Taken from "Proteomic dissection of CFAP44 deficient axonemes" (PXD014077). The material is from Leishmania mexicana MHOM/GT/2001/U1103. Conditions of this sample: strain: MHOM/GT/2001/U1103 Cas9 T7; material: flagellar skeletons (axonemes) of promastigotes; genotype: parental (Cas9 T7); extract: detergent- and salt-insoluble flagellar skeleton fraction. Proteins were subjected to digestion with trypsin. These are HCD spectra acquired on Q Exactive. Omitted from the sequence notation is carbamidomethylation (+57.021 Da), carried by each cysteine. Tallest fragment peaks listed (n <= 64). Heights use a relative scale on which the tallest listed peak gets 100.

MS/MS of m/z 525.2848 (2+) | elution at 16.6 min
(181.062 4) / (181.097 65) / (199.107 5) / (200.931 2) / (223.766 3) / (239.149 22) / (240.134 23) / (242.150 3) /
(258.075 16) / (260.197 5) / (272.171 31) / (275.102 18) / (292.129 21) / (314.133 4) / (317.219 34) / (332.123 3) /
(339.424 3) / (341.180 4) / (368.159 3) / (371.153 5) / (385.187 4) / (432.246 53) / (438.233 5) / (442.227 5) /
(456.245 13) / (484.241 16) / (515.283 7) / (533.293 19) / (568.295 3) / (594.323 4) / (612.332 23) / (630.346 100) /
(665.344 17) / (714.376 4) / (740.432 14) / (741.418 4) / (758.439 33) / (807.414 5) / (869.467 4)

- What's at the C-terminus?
  K, lysine.

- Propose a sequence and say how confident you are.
  1. YQKPTN(+0.98)GIK | 98%

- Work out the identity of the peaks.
  y2 +IK 260.20 | y3 +G 317.22 | y4 +N(+0.98) 432.25 | y5 +T 533.29 | y6 +P 630.35 | y7 +K 758.44 | b2 +YQ 292.13 | y5-H2O 515.28 | y6-H2O 612.33 | y7-H2O 740.43 | y7-NH3 741.42 | y8-NH3 869.47 | b2-NH3 275.10 | internal-PT-H2O 181.10 | internal-PT 199.11 | internal-PTN(+0.98) 314.13 | internal-PTN(+0.98)G 371.15 | internal-KPTN(+0.98) 442.23 | internal-PTN(+0.98)GI 484.24